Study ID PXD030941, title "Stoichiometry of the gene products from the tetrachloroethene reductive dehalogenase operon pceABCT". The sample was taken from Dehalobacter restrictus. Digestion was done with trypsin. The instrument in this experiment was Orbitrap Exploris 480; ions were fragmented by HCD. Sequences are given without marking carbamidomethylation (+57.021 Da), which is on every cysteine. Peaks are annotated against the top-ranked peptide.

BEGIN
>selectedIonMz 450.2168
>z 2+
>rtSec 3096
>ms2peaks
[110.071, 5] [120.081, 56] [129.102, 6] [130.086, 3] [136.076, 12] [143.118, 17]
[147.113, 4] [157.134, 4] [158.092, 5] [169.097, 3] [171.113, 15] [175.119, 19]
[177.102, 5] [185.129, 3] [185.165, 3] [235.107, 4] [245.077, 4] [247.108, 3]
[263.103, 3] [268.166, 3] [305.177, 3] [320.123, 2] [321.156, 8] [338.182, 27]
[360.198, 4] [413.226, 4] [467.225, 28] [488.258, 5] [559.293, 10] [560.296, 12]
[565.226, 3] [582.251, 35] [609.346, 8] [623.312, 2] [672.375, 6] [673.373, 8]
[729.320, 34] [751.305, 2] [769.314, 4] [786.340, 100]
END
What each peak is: {"imm F": 120.081, "imm Y": 136.076, "a2": 143.118, "y1-NH3": 158.092, "b2": 171.113, "y1": 175.119, "internal-FD-CO": 235.107, "internal-DE": 245.077, "internal-FD": 263.103, "internal-GFD": 320.123, "y2-NH3": 321.156, "y2": 338.182, "y3": 467.225, "y4-NH3": 565.226, "y4": 582.251, "y5": 729.320, "y6-NH3": 769.314, "y6": 786.340}
Possible sequences:
* LGFDEYR [confident, 99%]
Modified residues: none; Formula: C41H58N10O13; Precursor mass error: +0.6 ppm; Matched intensity: 78%; Bond coverage: 6 of 6; Protein match: DUF2284 domain-containing protein (GQ588_05120, A0A857DFL1); Taxon: Dehalobacter restrictus; Observed mass: 898.419 Da